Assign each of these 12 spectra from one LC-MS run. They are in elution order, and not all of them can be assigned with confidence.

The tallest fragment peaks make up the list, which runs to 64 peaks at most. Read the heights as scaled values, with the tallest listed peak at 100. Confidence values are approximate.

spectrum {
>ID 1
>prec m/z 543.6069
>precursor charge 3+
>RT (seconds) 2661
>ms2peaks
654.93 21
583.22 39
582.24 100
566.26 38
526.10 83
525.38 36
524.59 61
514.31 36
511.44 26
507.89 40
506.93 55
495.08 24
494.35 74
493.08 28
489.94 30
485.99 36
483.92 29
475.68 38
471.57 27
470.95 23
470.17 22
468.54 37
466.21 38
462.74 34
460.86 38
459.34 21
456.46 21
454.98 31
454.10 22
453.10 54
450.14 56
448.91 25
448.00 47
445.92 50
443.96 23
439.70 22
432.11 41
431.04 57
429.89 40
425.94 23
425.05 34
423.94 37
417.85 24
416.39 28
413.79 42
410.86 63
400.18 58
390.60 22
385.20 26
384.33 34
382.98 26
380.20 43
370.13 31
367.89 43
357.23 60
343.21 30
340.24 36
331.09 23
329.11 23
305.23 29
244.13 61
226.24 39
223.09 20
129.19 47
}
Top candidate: REAPKPPANTS[+79.9663]PQR [0.85]
Error: +9.6 ppm
From protein: Serine/threonine-protein kinase BCK1/SLK1/SSP31 (BCK1, Q01389)
Protein positions: 806-819
Species: Saccharomyces cerevisiae
Order not fixed by the main ion series: R1-A3, P4-K5, P7-S11, P12-R14
Peaks accounted for: 582.24 [b5], 524.59 [y9(2+)], 357.23 [b3], 400.18 [y3], 129.19 [a1], 583.22 [b5 iso1], 475.68 [y8(2+)], 329.11 [a3], 654.93 [b12-H2O(2+)]

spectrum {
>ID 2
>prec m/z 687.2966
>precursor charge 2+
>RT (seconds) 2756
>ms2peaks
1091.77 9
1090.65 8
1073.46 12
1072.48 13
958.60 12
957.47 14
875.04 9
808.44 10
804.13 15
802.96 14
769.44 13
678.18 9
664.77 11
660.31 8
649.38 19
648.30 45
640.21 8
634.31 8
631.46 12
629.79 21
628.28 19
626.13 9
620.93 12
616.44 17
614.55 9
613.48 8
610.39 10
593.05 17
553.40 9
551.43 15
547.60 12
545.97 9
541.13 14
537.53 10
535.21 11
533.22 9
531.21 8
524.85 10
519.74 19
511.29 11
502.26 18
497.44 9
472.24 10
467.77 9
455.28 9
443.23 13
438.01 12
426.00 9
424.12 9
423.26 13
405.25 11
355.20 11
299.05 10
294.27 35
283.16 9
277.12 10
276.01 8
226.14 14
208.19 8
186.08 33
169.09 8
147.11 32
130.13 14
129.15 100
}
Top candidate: GKDGNSS[+79.9663]PQEFK [0.55]; alternatively GKDGNS[+79.9663]SPQEFK [0.40]
Localization is not certain.
From protein: Osmolarity two-component system protein SSK1 (SSK1, Q07084)
Protein positions: 345-356
Species: Saccharomyces cerevisiae
Peaks accounted for for the first candidate: 129.15 [y1-H2O], 648.30 [y5], 294.27 [y2], 186.08 [b2], 147.11 [y1], 649.38 [y5 iso1], 628.28 [b7-H3PO4], 551.43 [y4], 423.26 [y3], 405.25 [y3-H2O], 277.12 [y2-NH3], 537.53 [y9(2+)], 472.24 [b5], 678.18 [p-H2O(2+)], 283.16 [b3-H2O], 455.28 [b5-NH3], 533.22 [y4-H2O], 1090.65 [y10-H3PO4], 276.01 [y2-H2O], 169.09 [b2-NH3]

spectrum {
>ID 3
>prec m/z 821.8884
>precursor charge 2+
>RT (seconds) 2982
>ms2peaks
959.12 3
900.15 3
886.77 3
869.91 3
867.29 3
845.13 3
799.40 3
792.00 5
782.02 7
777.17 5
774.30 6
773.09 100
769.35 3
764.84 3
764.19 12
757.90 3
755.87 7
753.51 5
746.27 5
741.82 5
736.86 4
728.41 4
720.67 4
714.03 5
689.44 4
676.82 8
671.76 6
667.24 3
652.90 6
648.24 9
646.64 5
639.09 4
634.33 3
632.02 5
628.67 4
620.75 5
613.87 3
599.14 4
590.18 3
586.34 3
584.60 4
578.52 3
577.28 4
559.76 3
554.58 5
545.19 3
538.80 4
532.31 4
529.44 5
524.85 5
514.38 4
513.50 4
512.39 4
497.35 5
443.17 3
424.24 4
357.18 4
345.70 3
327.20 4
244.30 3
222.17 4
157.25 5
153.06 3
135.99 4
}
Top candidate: SRISSAST[+79.9663]PQTSQGR [0.50]; alternatively SRISS[+79.9663]ASTPQTSQGR [0.15]; alternatively SRIS[+79.9663]SASTPQTSQGR [0.10]; alternatively SRISSAS[+79.9663]TPQTSQGR [0.10]
Localization is not certain.
From protein: LAS seventeen-binding protein 3 (LSB3, P43603)
Protein positions: 377-391
Species: Saccharomyces cerevisiae
Peaks accounted for for the first candidate: 773.09 [p-H3PO4(2+)], 514.38 [b5-NH3], 689.44 [b7], 357.18 [b3]

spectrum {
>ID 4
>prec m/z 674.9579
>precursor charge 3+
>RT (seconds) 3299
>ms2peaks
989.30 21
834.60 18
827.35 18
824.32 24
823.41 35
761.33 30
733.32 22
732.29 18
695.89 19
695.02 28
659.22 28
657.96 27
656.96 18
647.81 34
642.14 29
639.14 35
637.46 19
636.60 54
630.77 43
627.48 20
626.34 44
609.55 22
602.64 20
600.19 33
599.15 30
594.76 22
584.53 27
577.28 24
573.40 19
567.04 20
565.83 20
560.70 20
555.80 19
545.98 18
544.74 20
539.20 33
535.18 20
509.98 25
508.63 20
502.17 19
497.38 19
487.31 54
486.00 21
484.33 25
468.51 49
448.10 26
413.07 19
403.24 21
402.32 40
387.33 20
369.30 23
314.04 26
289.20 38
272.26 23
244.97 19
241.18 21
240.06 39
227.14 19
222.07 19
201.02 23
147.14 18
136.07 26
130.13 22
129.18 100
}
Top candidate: EKEDEENDIT[+79.9663]NSHINR [0.90]; alternatively EKEDEENDITNS[+79.9663]HINR [0.05]
Localization is not certain.
Error: +9.4 ppm
From protein: Kinetochore protein SLK19 (SLK19, Q08581)
Protein positions: 256-271
Species: Saccharomyces cerevisiae
Order not fixed by the main ion series: E1-E3, E5-D8, I9-T10, N15-R16
Peaks accounted for for the first candidate: 626.34 [y5], 402.32 [y3], 240.06 [b2-H2O], 289.20 [y2], 823.41 [y7-H3PO4], 647.81 [y11-H3PO4(2+)], 539.20 [y4], 761.33 [y12(2+)], 642.14 [b10(2+)], 824.32 [y7-H3PO4 iso1], 989.30 [b8], 387.33 [b3], 627.48 [y5 iso1], 502.17 [b4], 834.60 [y14-H3PO4(2+)]

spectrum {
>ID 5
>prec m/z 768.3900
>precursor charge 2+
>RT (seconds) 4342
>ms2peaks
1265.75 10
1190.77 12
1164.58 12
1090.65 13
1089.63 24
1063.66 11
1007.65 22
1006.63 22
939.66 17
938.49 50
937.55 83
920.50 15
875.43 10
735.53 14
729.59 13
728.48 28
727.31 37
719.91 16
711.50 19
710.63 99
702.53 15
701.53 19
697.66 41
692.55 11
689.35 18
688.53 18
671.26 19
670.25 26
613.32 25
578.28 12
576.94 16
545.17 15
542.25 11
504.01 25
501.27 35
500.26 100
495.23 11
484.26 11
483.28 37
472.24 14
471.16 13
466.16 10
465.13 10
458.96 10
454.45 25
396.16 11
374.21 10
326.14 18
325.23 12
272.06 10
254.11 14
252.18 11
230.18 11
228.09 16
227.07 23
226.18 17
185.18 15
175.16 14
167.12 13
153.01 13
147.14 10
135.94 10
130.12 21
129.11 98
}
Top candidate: KTTTS[+79.9663]PINIPGGNR [0.75]; alternatively KTT[+79.9663]TSPINIPGGNR [0.15]; alternatively KTTT[+79.9663]SPINIPGGNR [0.10]
Localization is not certain.
From protein: PHO85 cyclin-7 (PCL7, P40186)
Protein positions: 9-22
Species: Saccharomyces cerevisiae
Peaks accounted for for the first candidate: 500.26 [y5], 937.55 [y9], 938.49 [y9 iso1], 727.31 [y7], 483.28 [y5-NH3], 504.01 [y10-H3PO4(2+)], 613.32 [y6], 1006.63 [y10-H3PO4], 920.50 [y9-NH3], 175.16 [y1], 1190.77 [b11], 230.18 [b2], 484.26 [y5-NH3 iso1], 272.06 [y2-NH3]

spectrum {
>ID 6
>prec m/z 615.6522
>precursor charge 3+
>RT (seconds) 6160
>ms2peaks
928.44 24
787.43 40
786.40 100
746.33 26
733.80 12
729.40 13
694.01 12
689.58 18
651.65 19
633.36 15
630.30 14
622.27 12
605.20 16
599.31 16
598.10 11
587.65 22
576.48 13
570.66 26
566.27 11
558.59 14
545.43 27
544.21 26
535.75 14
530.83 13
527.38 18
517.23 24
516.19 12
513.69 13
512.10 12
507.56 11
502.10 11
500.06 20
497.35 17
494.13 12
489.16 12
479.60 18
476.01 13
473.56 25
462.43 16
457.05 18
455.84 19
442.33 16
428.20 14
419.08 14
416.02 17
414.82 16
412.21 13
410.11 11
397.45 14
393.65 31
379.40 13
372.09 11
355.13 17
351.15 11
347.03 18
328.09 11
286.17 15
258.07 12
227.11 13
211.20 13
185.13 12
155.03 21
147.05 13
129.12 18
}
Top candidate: HT[+79.9663]SVAGLVTIPGSPTTAR [0.50]; alternatively HTS[+79.9663]VAGLVTIPGSPTTAR [0.45]
Localization is not certain.
From protein: Serine/threonine-protein kinase KIN4 (KIN4, Q01919)
Protein positions: 448-465
Species: Saccharomyces cerevisiae
Peaks accounted for for the first candidate: 786.40 [y8], 787.43 [y8 iso1], 393.65 [y8(2+)], 545.43 [y5], 746.33 [b7], 347.03 [y3], 633.36 [b6], 558.59 [b12-H3PO4(2+)]

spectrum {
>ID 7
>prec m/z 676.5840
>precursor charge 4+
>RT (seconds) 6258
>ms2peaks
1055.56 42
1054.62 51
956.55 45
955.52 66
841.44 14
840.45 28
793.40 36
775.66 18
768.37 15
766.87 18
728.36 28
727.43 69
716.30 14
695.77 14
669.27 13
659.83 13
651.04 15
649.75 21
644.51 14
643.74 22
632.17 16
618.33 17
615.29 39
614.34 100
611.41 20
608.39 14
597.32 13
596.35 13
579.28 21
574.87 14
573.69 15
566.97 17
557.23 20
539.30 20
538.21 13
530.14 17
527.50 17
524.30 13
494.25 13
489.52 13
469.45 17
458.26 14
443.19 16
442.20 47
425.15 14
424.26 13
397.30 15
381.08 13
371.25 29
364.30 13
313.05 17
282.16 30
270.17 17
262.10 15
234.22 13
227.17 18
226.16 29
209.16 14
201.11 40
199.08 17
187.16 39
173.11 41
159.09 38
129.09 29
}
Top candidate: VSLSSPKS[+79.9663]PQENDTVVDILGDAHSK [0.45]; alternatively VSLSS[+79.9663]PKSPQENDTVVDILGDAHSK [0.40]; alternatively VSLS[+79.9663]SPKSPQENDTVVDILGDAHSK [0.10]
Localization is not certain.
From protein: ADP-ribosylation factor-binding protein GGA1 (GGA1, Q06336)
Protein positions: 371-395
Species: Saccharomyces cerevisiae
Peaks accounted for for the first candidate: 614.34 [y6], 727.43 [y7], 955.52 [y9], 1054.62 [y10], 442.20 [y4], 956.55 [y9 iso1], 1055.56 [y10 iso1], 187.16 [b2], 615.29 [y6 iso1], 159.09 [a2], 282.16 [b3-H2O], 371.25 [y3], 129.09 [y1-H2O], 840.45 [y8], 728.36 [y7 iso1], 539.30 [y5-H2O], 557.23 [y5], 766.87 [b14-H2O(2+)], 443.19 [y4 iso1], 768.37 [b8-H3PO4], 841.44 [y8 iso1], 424.26 [y4-H2O], 234.22 [y2], 669.27 [y18(3+)], 597.32 [y6-NH3], 596.35 [y6-H2O], 364.30 [y7(2+)]

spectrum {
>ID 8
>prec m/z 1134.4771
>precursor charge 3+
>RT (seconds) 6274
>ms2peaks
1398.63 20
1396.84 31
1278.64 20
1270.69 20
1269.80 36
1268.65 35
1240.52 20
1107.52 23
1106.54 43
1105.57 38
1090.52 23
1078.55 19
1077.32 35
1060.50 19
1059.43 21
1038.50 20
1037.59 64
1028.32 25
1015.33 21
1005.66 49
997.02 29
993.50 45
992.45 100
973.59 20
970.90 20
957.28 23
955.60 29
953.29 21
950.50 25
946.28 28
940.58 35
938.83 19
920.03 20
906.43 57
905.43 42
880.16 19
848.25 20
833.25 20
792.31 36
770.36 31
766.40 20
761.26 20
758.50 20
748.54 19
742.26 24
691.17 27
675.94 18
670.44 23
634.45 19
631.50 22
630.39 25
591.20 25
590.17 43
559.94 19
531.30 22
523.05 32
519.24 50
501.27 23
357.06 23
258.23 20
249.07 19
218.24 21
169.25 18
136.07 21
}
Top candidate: SSGSSNHDSSMYSDNS[+79.9663]PANGAYLSLTTAENTR [0.70]; alternatively SSGSSNHDSSMYS[+79.9663]DNSPANGAYLSLTTAENTR [0.10]
Localization is not certain.
Peaks accounted for for the first candidate: 992.45 [y9], 519.24 [y4], 993.50 [y9 iso1], 590.17 [y5], 905.43 [y8], 1105.57 [y10], 792.31 [y7], 1268.65 [y11], 1077.32 [b11], 1396.84 [y13], 946.28 [b10 or b18(2+)], 691.17 [y6], 670.44 [y12(2+)], 501.27 [y4-H2O], 136.07 [Y immonium]

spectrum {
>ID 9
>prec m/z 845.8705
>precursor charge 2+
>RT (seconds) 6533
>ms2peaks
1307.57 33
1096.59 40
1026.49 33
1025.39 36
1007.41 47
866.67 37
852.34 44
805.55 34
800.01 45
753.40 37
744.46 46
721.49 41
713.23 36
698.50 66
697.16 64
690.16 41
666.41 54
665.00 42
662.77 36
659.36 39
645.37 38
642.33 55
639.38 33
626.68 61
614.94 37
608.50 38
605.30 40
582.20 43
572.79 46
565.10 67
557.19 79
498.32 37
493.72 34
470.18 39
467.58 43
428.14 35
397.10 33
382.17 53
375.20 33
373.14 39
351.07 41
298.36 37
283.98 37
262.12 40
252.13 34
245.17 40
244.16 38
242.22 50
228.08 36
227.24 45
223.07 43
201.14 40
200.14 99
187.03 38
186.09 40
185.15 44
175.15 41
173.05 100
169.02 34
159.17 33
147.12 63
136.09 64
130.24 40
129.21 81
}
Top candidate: SILS[+79.9663]NDEGEYQIDK [0.98]
Error: +7.7 ppm
From protein: Protein STU2 (STU2, P46675)
Protein positions: 277-290
Species: Saccharomyces cerevisiae
Order not fixed by the main ion series: S1-N5, D6-E7, G8-E9, Y10-Q11
Peaks accounted for: 173.05 [a2], 129.21 [y1-H2O], 136.09 [Y immonium], 147.12 [y1], 666.41 [y5], 852.34 [y7], 262.12 [y2], 1096.59 [y9], 1025.39 [b9], 375.20 [y3]

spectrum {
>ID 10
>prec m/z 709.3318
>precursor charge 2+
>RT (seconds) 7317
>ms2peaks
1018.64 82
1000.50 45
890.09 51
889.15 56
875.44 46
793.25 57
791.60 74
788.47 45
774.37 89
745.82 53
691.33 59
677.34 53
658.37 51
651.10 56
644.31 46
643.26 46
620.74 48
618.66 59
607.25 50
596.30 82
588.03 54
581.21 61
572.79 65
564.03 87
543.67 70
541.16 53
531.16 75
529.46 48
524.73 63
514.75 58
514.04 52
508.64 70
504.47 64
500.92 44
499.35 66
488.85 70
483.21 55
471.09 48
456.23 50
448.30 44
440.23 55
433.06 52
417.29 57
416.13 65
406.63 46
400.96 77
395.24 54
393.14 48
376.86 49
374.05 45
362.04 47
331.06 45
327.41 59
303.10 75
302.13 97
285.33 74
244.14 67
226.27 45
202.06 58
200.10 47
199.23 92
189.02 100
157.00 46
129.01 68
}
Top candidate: GMLLNDPYLSS[+79.9663]K [0.85]; alternatively GMLLNDPYLS[+79.9663]SK [0.15]
Localization is not certain.
Error: +9.2 ppm
From protein: Uncharacterized membrane protein TOS7 (TOS7, Q08157)
Protein positions: 203-214
Species: Saccharomyces cerevisiae
Order not fixed by the main ion series: G1-M2, L4-N5, S10-K12
Peaks accounted for for the first candidate: 189.02 [b2], 302.13 [b3], 774.37 [y6], 400.96 [y3], 416.13 [y4-H3PO4], 889.15 [y7], 677.34 [y5], 514.04 [y4]

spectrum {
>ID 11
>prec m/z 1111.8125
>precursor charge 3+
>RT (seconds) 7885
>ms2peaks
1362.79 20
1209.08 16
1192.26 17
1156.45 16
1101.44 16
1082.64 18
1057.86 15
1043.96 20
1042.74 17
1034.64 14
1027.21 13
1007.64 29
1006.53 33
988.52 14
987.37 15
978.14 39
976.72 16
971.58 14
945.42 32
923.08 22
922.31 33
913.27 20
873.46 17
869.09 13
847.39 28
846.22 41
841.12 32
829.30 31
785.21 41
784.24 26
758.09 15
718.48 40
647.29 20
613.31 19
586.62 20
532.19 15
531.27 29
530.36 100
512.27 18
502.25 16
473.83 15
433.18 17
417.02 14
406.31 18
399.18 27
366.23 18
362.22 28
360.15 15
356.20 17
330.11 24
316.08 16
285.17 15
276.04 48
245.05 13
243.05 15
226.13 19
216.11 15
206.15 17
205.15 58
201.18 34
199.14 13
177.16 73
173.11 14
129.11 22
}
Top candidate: GFAEDGDEDDVLEYIGS[+79.9663]ETEHVQSTPAGGTK [0.55]; alternatively GFAEDGDEDDVLEYIGSET[+79.9663]EHVQSTPAGGTK [0.40]
Localization is not certain.
From protein: Autophagy-related protein 3 (ATG3, P40344)
Protein positions: 95-125
Species: Saccharomyces cerevisiae
Peaks accounted for for the first candidate: 530.36 [y6], 177.16 [a2], 205.15 [b2], 276.04 [b3], 846.22 [y9], 718.48 [y8], 841.12 [y17-H3PO4(2+)], 945.42 [y10], 531.27 [y6 iso1], 847.39 [y9 iso1], 362.22 [y4], 129.11 [y1-H2O], 1043.96 [y29(3+) or y20-H3PO4(2+)], 613.31 [y7-H2O], 512.27 [y6-H2O], 1082.64 [y11], 433.18 [y5], 502.25 [b5-H2O], 971.58 [y18(2+)]

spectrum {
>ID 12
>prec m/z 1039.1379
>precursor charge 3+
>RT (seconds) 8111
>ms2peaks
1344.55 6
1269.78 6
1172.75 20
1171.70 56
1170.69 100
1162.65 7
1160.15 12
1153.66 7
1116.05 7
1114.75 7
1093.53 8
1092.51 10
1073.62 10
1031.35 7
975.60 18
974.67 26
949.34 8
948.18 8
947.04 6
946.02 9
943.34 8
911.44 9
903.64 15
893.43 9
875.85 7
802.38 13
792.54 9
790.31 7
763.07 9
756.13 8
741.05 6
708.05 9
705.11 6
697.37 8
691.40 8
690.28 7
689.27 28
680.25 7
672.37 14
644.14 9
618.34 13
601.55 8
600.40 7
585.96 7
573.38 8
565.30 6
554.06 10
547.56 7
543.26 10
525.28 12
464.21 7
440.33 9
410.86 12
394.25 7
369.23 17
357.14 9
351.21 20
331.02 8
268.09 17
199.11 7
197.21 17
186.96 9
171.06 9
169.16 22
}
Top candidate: GSGEDDEEETETT[+79.9663]PTSTVPVATIAQETLK [0.35]; alternatively GSGEDDEEETET[+79.9663]TPTSTVPVATIAQETLK [0.15]; alternatively GSGEDDEEETETTPTS[+79.9663]TVPVATIAQETLK [0.15]; alternatively GSGEDDEEET[+79.9663]ETTPTSTVPVATIAQETLK [0.10]
Localization is not certain.
Peaks accounted for for the first candidate: 1170.69 [y11], 1171.70 [y11 iso1], 689.27 [y6], 974.67 [y9], 975.60 [y9 iso1], 903.64 [y8], 672.37 [y6-NH3 or b7-H2O], 802.38 [y7], 618.34 [y5], 525.28 [b10(2+)], 1073.62 [y10], 543.26 [b6-H2O], 331.02 [b4], 948.18 [b9], 585.96 [y11(2+)], 600.40 [y5-H2O], 1153.66 [y11-NH3], 1031.35 [b10-H2O], 1269.78 [y12]

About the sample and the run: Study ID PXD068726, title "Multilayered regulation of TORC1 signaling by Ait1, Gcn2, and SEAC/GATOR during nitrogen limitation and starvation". Sample organism: Saccharomyces cerevisiae. The digest was prepared with trypsin. Spectra from Orbitrap Fusion Lumos. Fragments were measured at unit resolution, so match them within 0.5 m/z.